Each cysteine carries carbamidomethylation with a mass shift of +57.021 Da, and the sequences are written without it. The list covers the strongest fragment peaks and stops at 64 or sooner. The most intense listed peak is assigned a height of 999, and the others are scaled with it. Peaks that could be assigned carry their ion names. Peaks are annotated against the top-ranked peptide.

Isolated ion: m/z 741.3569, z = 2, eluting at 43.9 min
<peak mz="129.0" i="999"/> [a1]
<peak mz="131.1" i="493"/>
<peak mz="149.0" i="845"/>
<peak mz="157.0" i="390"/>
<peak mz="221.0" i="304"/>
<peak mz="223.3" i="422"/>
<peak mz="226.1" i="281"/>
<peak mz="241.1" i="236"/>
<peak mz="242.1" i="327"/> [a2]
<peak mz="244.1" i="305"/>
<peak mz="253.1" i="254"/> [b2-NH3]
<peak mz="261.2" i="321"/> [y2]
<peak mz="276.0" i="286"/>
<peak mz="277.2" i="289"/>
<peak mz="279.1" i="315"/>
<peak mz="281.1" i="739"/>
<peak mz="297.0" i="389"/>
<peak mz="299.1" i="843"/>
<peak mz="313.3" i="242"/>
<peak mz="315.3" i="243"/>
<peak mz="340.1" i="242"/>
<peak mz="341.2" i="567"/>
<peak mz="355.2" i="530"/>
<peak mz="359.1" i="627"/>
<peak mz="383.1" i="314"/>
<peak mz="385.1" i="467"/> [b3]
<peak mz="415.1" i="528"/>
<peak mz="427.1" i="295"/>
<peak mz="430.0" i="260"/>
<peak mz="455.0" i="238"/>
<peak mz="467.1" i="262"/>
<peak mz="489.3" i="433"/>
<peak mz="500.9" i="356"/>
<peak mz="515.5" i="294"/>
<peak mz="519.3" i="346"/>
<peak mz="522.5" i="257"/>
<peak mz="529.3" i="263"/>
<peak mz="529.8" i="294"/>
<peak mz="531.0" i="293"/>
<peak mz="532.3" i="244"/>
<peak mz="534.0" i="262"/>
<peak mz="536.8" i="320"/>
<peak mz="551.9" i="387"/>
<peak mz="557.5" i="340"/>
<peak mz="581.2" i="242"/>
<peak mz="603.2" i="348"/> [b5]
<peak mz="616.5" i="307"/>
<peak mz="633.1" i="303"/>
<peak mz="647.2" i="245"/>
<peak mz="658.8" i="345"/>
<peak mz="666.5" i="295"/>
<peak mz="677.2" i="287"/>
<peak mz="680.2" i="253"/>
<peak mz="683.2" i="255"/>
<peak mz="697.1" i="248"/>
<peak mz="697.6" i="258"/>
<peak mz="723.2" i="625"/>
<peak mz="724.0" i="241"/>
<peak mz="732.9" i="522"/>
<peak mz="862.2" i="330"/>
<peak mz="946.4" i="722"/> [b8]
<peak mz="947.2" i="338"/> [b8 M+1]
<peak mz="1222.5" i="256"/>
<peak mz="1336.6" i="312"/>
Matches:
* RIDMSLDDFQNK: fairly high
Formula: C62H100N18O22S
Theoretical neutral mass: 1480.6980 Da
Precursor error: +0.8 ppm
Bond coverage: 4 of 11
Protein: BCLAF1 and THRAP3 family member 3 (Bclaf3, A2AG58)
Residues: 537-548
Species: Mus musculus
Neutral mass: 1480.699 Da
Order not shown by the fragments: R1-D3, M4-S5, L6-D8, F9-Q10, N11-K12

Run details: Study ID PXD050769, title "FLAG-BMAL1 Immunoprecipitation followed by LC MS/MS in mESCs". The material is from Mus musculus. Experimental condition: strain: embryonic stem cells; material: nuclear extract; genotype: FLAG-BMAL1 expressing; treatment: anti-FLAG immunoprecipitation; extract: anti-FLAG pull-down, on-bead tryptic digest. Proteolytic enzyme: trypsin. The mass spectrometer used was LTQ Orbitrap, with HCD as the fragmentation method. Fragment m/z values are accurate only to about 0.5.